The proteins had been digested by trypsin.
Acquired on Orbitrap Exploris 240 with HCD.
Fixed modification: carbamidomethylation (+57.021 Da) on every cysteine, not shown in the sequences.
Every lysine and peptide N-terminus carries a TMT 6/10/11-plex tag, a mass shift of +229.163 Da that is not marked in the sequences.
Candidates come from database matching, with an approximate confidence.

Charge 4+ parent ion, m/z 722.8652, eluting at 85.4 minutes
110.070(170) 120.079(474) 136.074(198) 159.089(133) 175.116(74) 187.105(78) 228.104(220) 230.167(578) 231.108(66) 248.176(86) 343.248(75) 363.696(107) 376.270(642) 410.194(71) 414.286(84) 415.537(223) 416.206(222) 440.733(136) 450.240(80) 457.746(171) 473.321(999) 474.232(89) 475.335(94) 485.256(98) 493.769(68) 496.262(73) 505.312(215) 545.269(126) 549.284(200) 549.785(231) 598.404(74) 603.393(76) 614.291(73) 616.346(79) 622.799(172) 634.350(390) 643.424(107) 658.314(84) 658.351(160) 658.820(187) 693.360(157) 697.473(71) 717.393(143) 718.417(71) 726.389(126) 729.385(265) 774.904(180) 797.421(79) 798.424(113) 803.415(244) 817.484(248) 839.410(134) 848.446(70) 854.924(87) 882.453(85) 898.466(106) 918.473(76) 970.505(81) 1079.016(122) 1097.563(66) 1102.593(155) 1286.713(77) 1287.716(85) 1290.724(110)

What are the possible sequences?
EDAIAFAEKNGWSYDVEEK
Confidence in the match: good

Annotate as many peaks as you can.
Imm-F = 120.079 | Imm-Y = 136.074 | Imm-W = 159.089 | cleaved tag = 230.167 | y1 = 376.270 | b2 = 474.232 | y2 = 505.312 | b3 = 545.269 | y3-H2O = 616.346 | y3 = 634.350 | b4 = 658.351 | b9++ = 717.393 | b5 = 729.385 | y5 = 848.446